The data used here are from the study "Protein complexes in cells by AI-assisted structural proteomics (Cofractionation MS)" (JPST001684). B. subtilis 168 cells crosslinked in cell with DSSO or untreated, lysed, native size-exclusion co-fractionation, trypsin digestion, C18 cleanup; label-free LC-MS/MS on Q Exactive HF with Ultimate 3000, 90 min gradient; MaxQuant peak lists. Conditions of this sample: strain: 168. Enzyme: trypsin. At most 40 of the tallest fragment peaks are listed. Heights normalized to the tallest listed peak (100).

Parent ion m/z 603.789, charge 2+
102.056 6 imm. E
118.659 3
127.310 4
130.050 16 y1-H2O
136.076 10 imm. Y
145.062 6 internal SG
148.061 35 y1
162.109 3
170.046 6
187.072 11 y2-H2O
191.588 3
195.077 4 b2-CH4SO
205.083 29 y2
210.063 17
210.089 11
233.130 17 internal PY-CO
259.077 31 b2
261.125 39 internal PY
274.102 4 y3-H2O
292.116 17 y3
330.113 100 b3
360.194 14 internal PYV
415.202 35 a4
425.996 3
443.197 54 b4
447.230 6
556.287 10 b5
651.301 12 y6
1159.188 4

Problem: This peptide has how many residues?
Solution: Number of residues: 11.

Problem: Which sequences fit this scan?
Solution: [-17.0265]-QM[+15.9949]ALLPYVSGE (99%)

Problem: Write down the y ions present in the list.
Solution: y1, y2, y3 and y6.

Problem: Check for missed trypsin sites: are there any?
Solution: No.